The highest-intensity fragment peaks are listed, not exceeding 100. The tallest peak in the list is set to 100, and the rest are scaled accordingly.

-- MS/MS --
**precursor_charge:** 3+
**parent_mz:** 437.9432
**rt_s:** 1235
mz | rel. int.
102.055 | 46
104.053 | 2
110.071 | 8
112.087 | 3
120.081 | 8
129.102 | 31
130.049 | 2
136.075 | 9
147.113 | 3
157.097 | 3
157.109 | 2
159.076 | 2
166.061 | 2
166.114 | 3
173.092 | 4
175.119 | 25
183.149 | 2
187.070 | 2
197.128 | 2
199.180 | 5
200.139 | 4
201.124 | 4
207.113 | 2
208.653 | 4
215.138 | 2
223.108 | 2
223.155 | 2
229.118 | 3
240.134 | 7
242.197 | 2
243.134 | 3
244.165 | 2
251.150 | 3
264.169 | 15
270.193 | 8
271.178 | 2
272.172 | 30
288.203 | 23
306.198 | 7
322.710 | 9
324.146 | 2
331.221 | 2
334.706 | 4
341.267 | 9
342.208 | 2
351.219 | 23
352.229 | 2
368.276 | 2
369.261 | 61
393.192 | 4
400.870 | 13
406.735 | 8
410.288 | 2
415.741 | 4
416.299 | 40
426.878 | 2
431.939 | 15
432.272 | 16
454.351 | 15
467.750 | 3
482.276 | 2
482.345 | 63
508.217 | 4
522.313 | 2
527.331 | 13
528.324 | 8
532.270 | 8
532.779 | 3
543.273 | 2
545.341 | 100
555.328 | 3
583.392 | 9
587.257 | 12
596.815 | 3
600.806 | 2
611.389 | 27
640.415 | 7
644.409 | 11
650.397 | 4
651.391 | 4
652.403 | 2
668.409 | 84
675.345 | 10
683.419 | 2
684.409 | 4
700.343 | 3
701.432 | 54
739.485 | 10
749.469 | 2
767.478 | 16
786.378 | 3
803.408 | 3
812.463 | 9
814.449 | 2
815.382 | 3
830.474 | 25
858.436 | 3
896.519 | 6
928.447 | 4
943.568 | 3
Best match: RIVIEGVEKLR (99%)
Mods: none
Elemental formula: C58H106N18O16
Bond coverage: 9 of 10
Taxon: Akkermansia muciniphila
Observed mass: 1310.808 Da
Residues whose order the peaks leave open: R1-I2
Labelled peaks: [(175.119, "y1+"), (288.203, "y2+"), (416.299, "y3+"), (208.653, "y3++"), (545.341, "y4+"), (644.409, "y5+"), (322.710, "y5++"), (701.432, "y6+"), (351.219, "y6++"), (830.474, "y7+"), (415.741, "y7++"), (270.193, "b2+"), (369.261, "b3+"), (482.345, "b4+"), (611.389, "b5+"), (306.198, "b5++"), (668.409, "b6+"), (334.706, "b6++"), (767.478, "b7+"), (896.519, "b8+"), (157.109, "y1-H2O+"), (271.178, "y2-NH3+"), (200.139, "y3-NH3++"), (527.331, "y4-H2O+"), (264.169, "y4-H2O++"), (683.419, "y6-H2O+"), (684.409, "y6-NH3+"), (812.463, "y7-H2O+"), (406.735, "y7-H2O++"), (650.397, "b6-H2O+"), (749.469, "b7-H2O+"), (242.197, "a2+"), (341.267, "a3+"), (454.351, "a4+"), (583.392, "a5+"), (640.415, "a6+"), (739.485, "a7+"), (431.939, "precursor-H2O+++"), (129.102, "internal GV-CO"), (157.097, "internal GV"), (159.076, "internal EG-CO"), (187.070, "internal EG"), (201.124, "internal VE-CO"), (215.138, "internal IE-CO"), (229.118, "internal VE"), (243.134, "internal IE"), (102.055, "immonium E"), (112.087, "immonium R-NH3"), (432.272, "precursor-H2O+++ 13C")]

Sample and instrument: Source species: Akkermansia muciniphila ATCC BAA-835. Sample conditions: strain: MucT (ATCC BAA-835); material: cells; medium: basal medium; treatment: vehicle control; time: 21 h. The digesting enzyme was trypsin. The peptide ions were fragmented by HCD; the mass spectrometer was Orbitrap Exploris 480.